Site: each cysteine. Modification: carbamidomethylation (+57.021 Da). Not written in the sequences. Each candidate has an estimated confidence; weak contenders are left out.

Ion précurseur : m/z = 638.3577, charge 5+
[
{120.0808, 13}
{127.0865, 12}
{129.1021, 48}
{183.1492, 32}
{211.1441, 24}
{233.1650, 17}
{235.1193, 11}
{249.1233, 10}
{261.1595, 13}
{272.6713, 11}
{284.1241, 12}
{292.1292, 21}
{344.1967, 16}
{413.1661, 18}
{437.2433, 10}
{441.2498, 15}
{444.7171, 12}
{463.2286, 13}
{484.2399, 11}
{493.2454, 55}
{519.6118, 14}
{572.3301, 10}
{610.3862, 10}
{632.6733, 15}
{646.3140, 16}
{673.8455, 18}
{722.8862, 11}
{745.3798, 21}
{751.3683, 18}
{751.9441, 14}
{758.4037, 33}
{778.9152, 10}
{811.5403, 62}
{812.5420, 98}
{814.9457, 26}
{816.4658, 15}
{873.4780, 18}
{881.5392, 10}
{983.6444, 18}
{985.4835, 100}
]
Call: (carb)-RKPFPLVKPLPGEEPLFTIPHTQEAFR
Conf.: fairly high, 90%
Modified residues: carbamylation on the N-terminus; Elemental formula: C150H231N39O38; Monoisotopic mass: 3186.7342 Da; Organism: Homo sapiens
Ions assigned: 751.3683 -> y6 | 444.7171 -> y7 2+ | 985.4835 -> y8 | 493.2454 -> y8 2+ | 673.8455 -> y11 2+ | 778.9152 -> y13 2+ | 519.6118 -> y13 3+ | 572.3301 -> b4 | 881.5392 -> b7 | 610.3862 -> b10 2+ | 751.9441 -> b13 2+ | 816.4658 -> b14 2+ | 484.2399 -> y8-H2O 2+ | 284.1241 -> int(PGE) | 413.1661 -> int(PGEE) | 120.0808 -> immonium F

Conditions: Sample from Homo sapiens. Experimental condition: clinical group: histologically normal; time: adult; material: natural killer cells; extract: basic reversed-phase peptide fractionation; method: basic reversed-phase fractionation, LTQ Orbitrap Elite; fraction: 13. Fragmentation used: HCD.